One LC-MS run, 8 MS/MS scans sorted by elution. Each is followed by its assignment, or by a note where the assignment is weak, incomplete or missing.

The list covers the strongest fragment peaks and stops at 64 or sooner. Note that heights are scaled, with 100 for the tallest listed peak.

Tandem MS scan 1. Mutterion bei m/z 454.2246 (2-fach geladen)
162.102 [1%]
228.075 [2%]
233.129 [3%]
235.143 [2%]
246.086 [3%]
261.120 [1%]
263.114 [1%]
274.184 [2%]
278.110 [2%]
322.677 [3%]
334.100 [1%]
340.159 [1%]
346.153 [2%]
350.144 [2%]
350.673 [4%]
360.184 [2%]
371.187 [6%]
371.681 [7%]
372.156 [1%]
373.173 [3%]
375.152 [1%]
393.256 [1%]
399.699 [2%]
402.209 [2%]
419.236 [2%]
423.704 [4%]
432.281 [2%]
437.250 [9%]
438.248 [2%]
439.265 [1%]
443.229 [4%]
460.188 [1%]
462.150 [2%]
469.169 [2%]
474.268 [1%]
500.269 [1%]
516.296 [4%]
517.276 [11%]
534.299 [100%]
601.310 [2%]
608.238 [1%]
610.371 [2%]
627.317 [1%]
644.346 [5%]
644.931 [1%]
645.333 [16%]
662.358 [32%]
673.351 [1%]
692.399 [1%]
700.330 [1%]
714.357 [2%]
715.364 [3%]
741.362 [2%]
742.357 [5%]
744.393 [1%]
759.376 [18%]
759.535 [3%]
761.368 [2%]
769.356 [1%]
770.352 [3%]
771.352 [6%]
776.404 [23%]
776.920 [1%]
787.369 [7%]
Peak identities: 228.075 is b(2)-18; 233.129 is internal PY-28; 246.086 is b(2); 261.120 is internal PY; 274.184 is y(2); 340.159 is internal NQP; 346.153 is a(3); 419.236 is y(3)-18; 437.250 is y(3); 517.276 is y(4)-17; 534.299 is y(4); 645.333 is y(5)-17; 662.358 is y(5); 759.376 is y(6)-17; 776.404 is y(6)
Matches:
* MNQPYVR (confident)

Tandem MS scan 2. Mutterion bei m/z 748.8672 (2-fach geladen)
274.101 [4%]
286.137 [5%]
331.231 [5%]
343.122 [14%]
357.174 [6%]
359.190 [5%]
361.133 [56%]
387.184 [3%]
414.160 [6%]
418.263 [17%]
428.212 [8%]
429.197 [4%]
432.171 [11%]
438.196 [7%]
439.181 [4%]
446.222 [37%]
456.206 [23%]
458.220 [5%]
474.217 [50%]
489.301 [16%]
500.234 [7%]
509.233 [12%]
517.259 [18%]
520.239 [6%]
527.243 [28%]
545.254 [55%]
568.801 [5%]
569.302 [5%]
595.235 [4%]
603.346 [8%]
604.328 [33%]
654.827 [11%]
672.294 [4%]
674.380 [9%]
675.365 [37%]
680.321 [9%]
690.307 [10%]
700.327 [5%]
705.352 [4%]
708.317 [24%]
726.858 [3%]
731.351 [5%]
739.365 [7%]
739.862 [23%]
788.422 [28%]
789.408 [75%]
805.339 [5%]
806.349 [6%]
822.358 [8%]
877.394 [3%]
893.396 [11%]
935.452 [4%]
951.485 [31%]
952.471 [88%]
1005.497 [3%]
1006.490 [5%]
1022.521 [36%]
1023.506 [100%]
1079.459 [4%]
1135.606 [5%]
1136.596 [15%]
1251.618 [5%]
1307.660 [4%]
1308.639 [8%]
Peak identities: 274.101 is internal TGD; 286.137 is internal GDI; 331.231 is y(3); 343.122 is b(4)-18; 357.174 is internal GDIA; 361.133 is b(4); 387.184 is internal TGDI; 418.263 is y(4); 446.222 is a(5); 456.206 is b(5)-18; 474.217 is b(5); 489.301 is y(5); 517.259 is a(6); 527.243 is b(6)-18; 545.254 is b(6); 568.801 is y(11)(2+); 569.302 is y(11)(2+) M+1; 604.328 is y(6); 654.827 is y(13)(2+); 675.365 is y(7); 680.321 is a(7); 690.307 is b(7)-18; 705.352 is y(14)(2+); 708.317 is b(7); 739.862 is parent-18(2+); 789.408 is y(8); 805.339 is b(8)-17; 822.358 is b(8); 893.396 is b(9); 935.452 is y(9)-17; 952.471 is y(9); 1005.497 is y(10)-18; 1006.490 is y(10)-17; 1023.506 is y(10); 1079.459 is b(11); 1136.596 is y(11); 1251.618 is y(12); 1308.639 is y(13)
Matches:
* STGDIAYNAN[+0.9840]ASAIK (confident)

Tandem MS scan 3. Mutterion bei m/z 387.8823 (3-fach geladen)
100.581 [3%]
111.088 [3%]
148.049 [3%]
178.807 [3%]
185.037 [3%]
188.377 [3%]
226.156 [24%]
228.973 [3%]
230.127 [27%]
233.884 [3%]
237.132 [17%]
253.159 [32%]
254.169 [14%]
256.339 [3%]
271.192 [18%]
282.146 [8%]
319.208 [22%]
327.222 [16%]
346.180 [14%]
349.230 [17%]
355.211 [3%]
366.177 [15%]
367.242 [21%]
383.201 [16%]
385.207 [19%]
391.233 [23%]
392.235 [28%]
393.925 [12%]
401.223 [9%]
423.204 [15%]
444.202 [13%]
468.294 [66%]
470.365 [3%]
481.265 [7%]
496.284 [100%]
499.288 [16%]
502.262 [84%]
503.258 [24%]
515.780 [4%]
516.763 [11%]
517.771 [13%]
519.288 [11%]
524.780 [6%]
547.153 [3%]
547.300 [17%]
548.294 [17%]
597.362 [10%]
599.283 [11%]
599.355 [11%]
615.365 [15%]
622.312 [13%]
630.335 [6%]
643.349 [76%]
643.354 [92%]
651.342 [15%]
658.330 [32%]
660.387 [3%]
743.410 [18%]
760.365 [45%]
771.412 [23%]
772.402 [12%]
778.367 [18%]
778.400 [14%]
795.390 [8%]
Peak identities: 226.156 is y(2)-18; 349.230 is b(3)-18; 367.242 is b(3); 383.201 is internal RPE; 391.233 is y(3); 496.284 is b(4); 502.262 is y(4)-17; 515.780 is y(8)-18(2+); 519.288 is y(4); 524.780 is y(8)(2+); 643.354 is b(5); 743.410 is a(6); 771.412 is b(6); 778.367 is y(6)-17; 795.390 is y(6)
Matches:
* LRPEFQFPK (fairly confident)

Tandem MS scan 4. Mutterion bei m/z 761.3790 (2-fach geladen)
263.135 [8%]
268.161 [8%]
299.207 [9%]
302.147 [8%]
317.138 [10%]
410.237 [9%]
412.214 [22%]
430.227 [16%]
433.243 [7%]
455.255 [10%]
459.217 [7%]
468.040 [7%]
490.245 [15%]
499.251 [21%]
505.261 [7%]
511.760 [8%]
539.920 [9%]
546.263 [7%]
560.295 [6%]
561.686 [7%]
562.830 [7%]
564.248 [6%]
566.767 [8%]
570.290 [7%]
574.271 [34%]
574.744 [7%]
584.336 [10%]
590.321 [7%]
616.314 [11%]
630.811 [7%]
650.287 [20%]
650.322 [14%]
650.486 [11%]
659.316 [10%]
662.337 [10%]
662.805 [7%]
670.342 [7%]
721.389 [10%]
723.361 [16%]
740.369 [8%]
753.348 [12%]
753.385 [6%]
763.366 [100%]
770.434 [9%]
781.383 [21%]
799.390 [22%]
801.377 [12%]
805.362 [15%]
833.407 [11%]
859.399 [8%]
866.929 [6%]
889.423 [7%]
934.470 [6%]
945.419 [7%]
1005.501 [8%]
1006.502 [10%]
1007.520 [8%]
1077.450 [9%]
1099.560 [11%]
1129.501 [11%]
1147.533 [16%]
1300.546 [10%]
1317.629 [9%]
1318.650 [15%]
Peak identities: 412.214 is b(4)-18; 430.227 is b(4); 499.251 is b(5)-18; 560.295 is y(6); 723.361 is y(7); 781.383 is b(8)-18; 799.390 is b(8); 945.419 is b(9)-17; 1005.501 is y(10); 1006.502 is y(10) M+1; 1147.533 is b(11); 1317.629 is b(13)
Matches:
* TQSISPNAYQGLGVS (fairly confident)

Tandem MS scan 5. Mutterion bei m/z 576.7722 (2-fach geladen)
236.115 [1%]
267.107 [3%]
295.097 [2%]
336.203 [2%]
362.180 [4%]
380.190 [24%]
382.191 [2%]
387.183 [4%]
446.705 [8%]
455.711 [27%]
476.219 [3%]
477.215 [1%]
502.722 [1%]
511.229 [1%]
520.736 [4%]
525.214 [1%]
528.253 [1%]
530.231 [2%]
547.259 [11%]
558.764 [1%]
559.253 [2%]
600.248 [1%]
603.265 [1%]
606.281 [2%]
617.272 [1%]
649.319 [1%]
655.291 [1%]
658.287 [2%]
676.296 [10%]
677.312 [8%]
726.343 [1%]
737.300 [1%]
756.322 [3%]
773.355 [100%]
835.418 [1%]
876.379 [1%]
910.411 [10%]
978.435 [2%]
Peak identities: 267.107 is internal EH; 362.180 is b(3)-18; 380.190 is b(3); 387.183 is y(6)(2+); 446.705 is y(7)-18(2+); 455.711 is y(7)(2+); 476.219 is y(3); 511.229 is y(8)-18(2+); 530.231 is y(4)-17; 547.259 is y(4); 606.281 is b(5); 658.287 is y(5)-18; 676.296 is y(5); 677.312 is b(6); 756.322 is y(6)-17; 773.355 is y(6); 910.411 is y(7); 978.435 is b(8)
Matches:
* LEHPEAWDR (confident)

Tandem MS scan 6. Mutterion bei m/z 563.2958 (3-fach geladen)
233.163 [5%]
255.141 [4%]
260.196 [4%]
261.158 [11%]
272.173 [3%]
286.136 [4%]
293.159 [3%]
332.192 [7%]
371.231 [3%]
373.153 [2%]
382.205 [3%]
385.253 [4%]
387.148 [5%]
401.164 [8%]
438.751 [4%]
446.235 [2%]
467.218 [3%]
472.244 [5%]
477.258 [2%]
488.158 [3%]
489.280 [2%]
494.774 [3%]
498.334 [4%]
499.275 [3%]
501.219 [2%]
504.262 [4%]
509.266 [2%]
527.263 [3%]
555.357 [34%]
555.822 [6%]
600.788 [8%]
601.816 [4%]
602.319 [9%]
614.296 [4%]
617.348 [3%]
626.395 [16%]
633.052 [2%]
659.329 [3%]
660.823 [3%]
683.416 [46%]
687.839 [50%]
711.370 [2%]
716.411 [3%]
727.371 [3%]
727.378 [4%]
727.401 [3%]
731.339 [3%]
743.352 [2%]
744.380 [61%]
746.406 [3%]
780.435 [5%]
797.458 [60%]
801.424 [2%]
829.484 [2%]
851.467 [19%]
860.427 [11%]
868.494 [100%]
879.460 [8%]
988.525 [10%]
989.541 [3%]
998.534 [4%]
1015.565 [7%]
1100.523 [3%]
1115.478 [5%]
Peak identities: 260.196 is y(2); 286.136 is internal LGD; 371.231 is b(4); 387.148 is internal GDDV; 401.164 is internal LGDD; 472.244 is b(9)(2+); 494.774 is y(8)(2+); 504.262 is y(4); 527.263 is b(10)-18(2+); 601.816 is y(10)(2+); 617.348 is y(5); 659.329 is y(11)(2+); 687.839 is y(12)(2+); 727.401 is y(6)-18; 744.380 is y(13)(2+); 860.427 is y(7); 988.525 is y(8)
Matches:
* SLLGDDVKDQLDELK (confident)

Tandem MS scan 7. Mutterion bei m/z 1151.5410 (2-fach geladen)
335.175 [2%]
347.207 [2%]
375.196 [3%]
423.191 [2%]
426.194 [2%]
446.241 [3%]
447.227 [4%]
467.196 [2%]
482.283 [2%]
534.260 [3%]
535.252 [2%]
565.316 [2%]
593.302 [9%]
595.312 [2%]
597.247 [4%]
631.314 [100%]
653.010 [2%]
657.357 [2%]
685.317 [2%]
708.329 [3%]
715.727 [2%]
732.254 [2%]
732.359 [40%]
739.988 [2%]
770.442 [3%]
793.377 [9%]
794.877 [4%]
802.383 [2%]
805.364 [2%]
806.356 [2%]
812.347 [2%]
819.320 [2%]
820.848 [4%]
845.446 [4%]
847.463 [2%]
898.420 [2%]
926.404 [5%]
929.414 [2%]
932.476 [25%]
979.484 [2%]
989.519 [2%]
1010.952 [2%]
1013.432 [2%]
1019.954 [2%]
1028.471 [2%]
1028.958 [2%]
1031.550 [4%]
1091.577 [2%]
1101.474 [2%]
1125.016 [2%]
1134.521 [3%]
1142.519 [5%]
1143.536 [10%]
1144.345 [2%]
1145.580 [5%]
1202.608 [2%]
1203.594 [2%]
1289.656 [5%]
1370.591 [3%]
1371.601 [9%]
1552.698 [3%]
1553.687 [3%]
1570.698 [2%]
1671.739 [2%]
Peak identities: 347.207 is a(3); 375.196 is b(3); 446.241 is b(4); 447.227 is y(5); 534.260 is y(6); 593.302 is b(5); 631.314 is y(7); 708.329 is b(6); 732.359 is y(8); 845.446 is y(9); 932.476 is y(10); 1031.550 is y(11); 1145.580 is y(12)
Matches:
* VFQAFDWSSSNVSLTPSGGTGR selected as M+2 (tentative)
* VFQAFDWSSSN[+0.9840]VSLTPSGGTGR selected as M+1 (doubtful)
A deamidated peptide is hard to tell from a heavier isotope of the unmodified one.

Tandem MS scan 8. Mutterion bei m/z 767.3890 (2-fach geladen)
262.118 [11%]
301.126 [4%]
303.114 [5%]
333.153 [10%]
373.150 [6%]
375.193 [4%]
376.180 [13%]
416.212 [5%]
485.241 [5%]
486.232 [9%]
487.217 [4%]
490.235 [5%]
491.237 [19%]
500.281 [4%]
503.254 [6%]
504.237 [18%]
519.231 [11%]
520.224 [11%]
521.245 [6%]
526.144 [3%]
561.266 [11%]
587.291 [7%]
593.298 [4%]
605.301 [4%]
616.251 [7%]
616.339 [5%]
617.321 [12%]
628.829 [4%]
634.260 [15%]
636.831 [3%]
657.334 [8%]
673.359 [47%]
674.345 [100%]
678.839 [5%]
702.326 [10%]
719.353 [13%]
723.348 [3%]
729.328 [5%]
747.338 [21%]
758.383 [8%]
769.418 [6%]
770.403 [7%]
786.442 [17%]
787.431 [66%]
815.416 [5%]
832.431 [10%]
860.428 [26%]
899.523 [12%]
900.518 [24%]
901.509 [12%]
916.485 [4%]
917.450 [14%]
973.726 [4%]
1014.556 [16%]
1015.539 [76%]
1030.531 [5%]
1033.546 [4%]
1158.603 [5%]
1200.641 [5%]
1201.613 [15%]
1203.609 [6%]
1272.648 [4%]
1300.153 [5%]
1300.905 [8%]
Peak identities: 262.118 is b(3); 333.153 is b(4); 373.150 is internal AWD; 376.180 is y(3); 486.232 is y(4)-18; 487.217 is y(4)-17; 491.237 is a(5); 504.237 is y(4); 519.231 is b(5); 616.251 is b(6)-18; 617.321 is y(5); 634.260 is b(6); 636.831 is y(11)(2+); 674.345 is y(6); 719.353 is a(7); 729.328 is b(7)-18; 747.338 is b(7); 758.383 is parent-18(2+); 770.403 is y(7)-17; 787.431 is y(7); 832.431 is a(8); 860.428 is b(8); 900.518 is y(8); 917.450 is b(9); 1015.539 is y(9); 1030.531 is b(10); 1158.603 is b(11); 1201.613 is y(10); 1272.648 is b(12)
Matches:
* GGFAWDILGIQNN[+0.9840]K (leaning)
* GGFAWDILGIQN[+0.9840]NK (doubtful)
These differ only in where the modification sits.

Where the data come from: Species: Mycobacterium phage Bxb1. Sample conditions: material: purified phage particles; extract: SDS lysate, S-trap tryptic digest. Digest: trypsin. The experiment used timsTOF Pro 2 as its mass spectrometer.